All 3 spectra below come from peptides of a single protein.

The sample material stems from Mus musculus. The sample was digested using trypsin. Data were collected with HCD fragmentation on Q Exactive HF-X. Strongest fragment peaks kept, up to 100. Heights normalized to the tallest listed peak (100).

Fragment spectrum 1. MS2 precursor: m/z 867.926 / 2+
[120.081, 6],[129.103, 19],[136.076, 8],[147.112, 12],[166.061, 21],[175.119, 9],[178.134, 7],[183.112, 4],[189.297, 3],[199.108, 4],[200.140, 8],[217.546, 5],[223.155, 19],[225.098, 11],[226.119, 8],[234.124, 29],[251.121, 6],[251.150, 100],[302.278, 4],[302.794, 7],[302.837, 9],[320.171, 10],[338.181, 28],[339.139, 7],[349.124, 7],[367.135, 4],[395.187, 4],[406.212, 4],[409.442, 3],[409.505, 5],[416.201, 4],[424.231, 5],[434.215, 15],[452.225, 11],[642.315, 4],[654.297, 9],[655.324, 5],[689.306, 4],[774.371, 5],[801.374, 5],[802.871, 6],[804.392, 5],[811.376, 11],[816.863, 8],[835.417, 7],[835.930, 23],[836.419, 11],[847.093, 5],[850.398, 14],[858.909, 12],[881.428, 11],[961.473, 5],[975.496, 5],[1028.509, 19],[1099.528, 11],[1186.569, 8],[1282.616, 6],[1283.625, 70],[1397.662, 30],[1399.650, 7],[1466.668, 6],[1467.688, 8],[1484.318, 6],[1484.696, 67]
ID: LHSNPSAFNIYCNVR
Match probability: 99%
Fragment assignments: 120.081 -> Imm-F, 136.076 -> Imm-Y, 175.119 -> y1+, 223.155 -> a2+, 225.098 -> int HS, 251.150 -> b2+, 320.171 -> b3-H2O+, 338.181 -> b3+, 339.139 -> int HSN, 424.231 -> a4+, 434.215 -> b4-H2O+, 452.225 -> b4+, 642.315 -> y11++, 654.297 -> y5+, 802.871 -> y14-NH3++, 811.376 -> y14++, 836.419 -> b8-H2O+, 858.909 -> precursor-H2O++, 881.428 -> y7+, 1028.509 -> y8+, 1099.528 -> y9+, 1186.569 -> y10+, 1283.625 -> y11+, 1397.662 -> y12+, 1466.668 -> y13-H2O+, 1467.688 -> y13-NH3+, 1484.696 -> y13+

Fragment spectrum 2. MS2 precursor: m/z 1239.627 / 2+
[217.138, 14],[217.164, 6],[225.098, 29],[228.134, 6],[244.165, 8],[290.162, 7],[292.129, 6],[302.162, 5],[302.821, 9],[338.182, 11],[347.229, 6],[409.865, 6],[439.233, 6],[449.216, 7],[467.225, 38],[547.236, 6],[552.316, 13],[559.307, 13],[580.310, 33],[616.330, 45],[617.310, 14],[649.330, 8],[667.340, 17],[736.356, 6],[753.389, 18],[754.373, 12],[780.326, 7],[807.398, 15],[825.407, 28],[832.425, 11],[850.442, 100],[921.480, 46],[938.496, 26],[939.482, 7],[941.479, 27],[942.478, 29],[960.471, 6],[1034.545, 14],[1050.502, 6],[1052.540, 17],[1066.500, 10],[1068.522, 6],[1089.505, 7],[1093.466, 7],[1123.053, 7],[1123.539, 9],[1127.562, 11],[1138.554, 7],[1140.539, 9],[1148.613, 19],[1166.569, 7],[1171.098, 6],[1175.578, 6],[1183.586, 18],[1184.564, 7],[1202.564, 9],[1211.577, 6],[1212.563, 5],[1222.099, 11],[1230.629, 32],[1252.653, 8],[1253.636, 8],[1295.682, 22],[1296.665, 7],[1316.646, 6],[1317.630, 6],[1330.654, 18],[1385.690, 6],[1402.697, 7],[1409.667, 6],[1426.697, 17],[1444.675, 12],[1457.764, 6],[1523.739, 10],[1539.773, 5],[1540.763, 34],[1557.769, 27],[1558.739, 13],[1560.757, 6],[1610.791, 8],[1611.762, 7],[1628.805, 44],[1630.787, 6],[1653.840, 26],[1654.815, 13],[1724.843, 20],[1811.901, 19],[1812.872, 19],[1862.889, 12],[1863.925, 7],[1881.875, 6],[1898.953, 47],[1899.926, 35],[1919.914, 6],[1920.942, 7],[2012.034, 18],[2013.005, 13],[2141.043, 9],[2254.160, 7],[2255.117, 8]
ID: HSLEISSALNMFNIAPHGPDISK
Match probability: 99%
Fragment assignments: 225.098 -> b2+, 228.134 -> int LN, 338.182 -> b3+, 347.229 -> y3+, 439.233 -> a4+, 449.216 -> b4-H2O+, 467.225 -> b4+, 552.316 -> a5+, 559.307 -> y5+, 580.310 -> b5+, 616.330 -> y6+, 649.330 -> b6-H2O+, 667.340 -> b6+, 736.356 -> b7-H2O+, 753.389 -> y7+, 754.373 -> b7+, 807.398 -> b8-H2O+, 825.407 -> b8+, 832.425 -> y8-H2O+, 850.442 -> y8+, 921.480 -> y9+, 938.496 -> b9+, 941.479 -> y18-NH3++, 960.471 -> b18++, 1034.545 -> y10+, 1052.540 -> b10+, 1066.500 -> b20++, 1123.053 -> b21++, 1127.562 -> y21++, 1148.613 -> y11+, 1166.569 -> b22++, 1171.098 -> y22++, 1183.586 -> b11+, 1230.629 -> precursor-H2O++, 1295.682 -> y12+, 1330.654 -> b12+, 1409.667 -> y13-NH3+, 1426.697 -> y13+, 1444.675 -> b13+, 1523.739 -> y14-NH3+, 1539.773 -> b14-H2O+, 1540.763 -> y14+, 1557.769 -> b14+, 1610.791 -> b15-H2O+, 1611.762 -> b15-NH3+, 1628.805 -> b15+, 1653.840 -> y15+, 1811.901 -> y17+, 1862.889 -> b17+, 1898.953 -> y18+, 1919.914 -> b18+, 2012.034 -> y19+, 2141.043 -> y20+, 2254.160 -> y21+

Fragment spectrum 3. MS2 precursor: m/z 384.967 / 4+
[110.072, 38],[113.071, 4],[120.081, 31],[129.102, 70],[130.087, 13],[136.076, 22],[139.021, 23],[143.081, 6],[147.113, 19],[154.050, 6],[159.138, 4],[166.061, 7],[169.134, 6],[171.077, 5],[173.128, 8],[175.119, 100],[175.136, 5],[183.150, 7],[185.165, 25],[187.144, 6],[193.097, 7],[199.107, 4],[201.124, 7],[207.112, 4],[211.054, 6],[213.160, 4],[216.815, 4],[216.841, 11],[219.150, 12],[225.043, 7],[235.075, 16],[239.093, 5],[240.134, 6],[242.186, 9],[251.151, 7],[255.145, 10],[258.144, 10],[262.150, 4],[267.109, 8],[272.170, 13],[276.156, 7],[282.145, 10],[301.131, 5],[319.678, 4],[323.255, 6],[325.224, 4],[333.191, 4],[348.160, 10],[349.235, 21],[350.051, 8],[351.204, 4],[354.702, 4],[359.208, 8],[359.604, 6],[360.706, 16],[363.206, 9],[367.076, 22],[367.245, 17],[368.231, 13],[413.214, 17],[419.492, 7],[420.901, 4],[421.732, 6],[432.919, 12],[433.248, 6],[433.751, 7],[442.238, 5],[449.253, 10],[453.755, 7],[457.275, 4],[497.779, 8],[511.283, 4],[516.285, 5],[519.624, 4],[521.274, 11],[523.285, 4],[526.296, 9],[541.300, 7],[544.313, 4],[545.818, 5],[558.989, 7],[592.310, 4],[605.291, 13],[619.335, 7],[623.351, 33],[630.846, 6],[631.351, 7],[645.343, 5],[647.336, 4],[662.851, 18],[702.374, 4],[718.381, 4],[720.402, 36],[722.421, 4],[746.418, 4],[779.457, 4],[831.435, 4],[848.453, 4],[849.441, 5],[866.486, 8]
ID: VLSM[+15.9949]LKEPPLHEK
Match probability: 99%
Fragment assignments: 110.072 -> Imm-H, 129.102 -> y1-H2O+, 130.087 -> y1-NH3+, 147.113 -> y1+, 185.165 -> a2+, 207.112 -> y3++, 213.160 -> b2+, 258.144 -> y2-H2O+, 276.156 -> y2+, 348.160 -> int LSM[+15.9949], 360.706 -> y6++, 413.214 -> y3+, 442.238 -> y11+++, 526.296 -> y4+, 545.818 -> y9++, 619.335 -> y10++, 623.351 -> y5+, 631.351 -> b11++, 662.851 -> y11++, 720.402 -> y6+, 831.435 -> y7-H2O+, 849.441 -> y7+

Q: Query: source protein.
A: E3 ubiquitin-protein ligase MYCBP2 (Mycbp2, Q7TPH6).